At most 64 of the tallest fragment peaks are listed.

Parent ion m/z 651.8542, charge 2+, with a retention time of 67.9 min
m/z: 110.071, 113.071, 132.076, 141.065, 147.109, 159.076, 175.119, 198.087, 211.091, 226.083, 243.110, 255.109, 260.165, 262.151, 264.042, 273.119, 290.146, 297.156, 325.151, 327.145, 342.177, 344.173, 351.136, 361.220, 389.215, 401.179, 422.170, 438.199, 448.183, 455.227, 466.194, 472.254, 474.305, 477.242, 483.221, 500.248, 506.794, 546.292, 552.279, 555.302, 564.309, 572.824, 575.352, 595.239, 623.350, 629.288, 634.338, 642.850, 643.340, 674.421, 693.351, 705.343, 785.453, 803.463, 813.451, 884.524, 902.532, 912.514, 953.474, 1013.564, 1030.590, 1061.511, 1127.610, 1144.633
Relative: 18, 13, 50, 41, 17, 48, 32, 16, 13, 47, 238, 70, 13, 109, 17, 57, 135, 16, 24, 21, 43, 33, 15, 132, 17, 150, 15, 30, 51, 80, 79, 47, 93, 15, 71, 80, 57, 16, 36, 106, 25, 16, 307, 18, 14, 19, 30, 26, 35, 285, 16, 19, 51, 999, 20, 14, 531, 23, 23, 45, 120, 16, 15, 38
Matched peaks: y1 +R 175.119, y2 +S 262.151, y3 +V 361.220, y4 +I 474.305, y5 +T 575.352, y6 +V 674.421, y7 +E 803.463, y8 +V 902.532, y9 +Q 1030.590, y10 +N 1144.633, y10^2+ 572.824, y11^2+ +T 623.350, b2 +GT 159.076, b3 +N 273.119, b4 +Q 401.179, b5 +V 500.248, b6 +E 629.288, y7-H2O 785.453, y8-H2O 884.524, y9-NH3 1013.564, y9-H2O^2+ 506.794, y10-NH3 1127.610, y10-NH3^2+ 564.309, b2-H2O 141.065, b3-H2O 255.109, b5-NH3 483.221, a5 472.254, precursor-H2O^2+ 642.850, precursor-NH3^2+ 643.340, int NQ 243.110, int NQV 342.177
Shortlist:
1. GTNQVEVTIVSR - very high
Mods: none | Molecular formula: C54H95N17O20 | Precursor error: -0.1 ppm | Matched intensity: 78% | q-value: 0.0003 | From protein: Cystatin domain-containing protein (HPBE_LOCUS10395, A0A183FRE4) | Residues: 89-100 | Taxon: Heligmosomoides polygyrus | Observed mass: 1301.694 Da | Order taken from the database: none

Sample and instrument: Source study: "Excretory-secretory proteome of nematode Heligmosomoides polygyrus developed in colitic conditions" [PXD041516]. Sampled organism(s): Heligmosomoides polygyrus bakeri. Sample details: material: excretory-secretory products; time: L4 stage (6 days post infection). For digestion, trypsin was used. Spectrometer: LTQ Orbitrap Elite.